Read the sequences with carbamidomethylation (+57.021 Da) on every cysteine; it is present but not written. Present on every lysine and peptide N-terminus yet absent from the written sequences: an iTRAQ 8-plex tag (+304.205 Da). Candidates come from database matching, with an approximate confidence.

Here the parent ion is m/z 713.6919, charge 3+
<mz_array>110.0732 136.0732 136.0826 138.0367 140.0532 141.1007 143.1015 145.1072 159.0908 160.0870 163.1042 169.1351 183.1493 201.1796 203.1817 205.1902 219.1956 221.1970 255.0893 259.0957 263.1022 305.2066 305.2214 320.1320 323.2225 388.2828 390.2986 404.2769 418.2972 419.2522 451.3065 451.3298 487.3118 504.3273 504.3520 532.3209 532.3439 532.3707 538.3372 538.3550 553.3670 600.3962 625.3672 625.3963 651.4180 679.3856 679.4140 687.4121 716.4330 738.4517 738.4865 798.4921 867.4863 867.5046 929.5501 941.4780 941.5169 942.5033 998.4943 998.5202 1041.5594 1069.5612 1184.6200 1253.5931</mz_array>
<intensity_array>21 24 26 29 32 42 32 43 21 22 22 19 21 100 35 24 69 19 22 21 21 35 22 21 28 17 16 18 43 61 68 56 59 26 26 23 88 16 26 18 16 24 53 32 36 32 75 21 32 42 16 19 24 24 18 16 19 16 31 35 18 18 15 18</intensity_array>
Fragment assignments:
* 451.3298 = y1 +K
* 538.3550 = y2 +S
* 625.3963 = y3 +S
* 738.4517 = y4 +L
* 867.5046 = y5 +E
* 419.2522 = b1 +N
* 532.3439 = b2 +L
* 679.4140 = b3 +F
* 941.5169 = b5 +FD
* 998.5202 = b6 +G
* 1069.5612 = b7 +A
* 1184.6200 = b8 +D
* 1253.5931 = b9-H2O
* 504.3520 = a2
* 651.4180 = a3
* 320.1320 = internal-FDG
Possible peptides:
* NLFFDGADSELSSK at M+1 - good
Modifications: only the fixed ones
Chemical formula: C81[13C]14H148N22[15N]2O31
Share of listed intensity explained: 29%
Bonds covered: 12 of 13
Precursor neutral mass: 2138.054 Da (M+1 peak)
Residues whose order the peaks leave open: F4-D5

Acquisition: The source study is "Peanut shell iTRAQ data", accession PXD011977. This one is from Arachis hypogaea. Recorded for this sample: run type: fraction series; material: shell; extract: high-pH reversed-phase peptide fraction; itraq channels: mixed treatment conditions. The digestion used trypsin. The peptides were measured on TripleTOF 5600.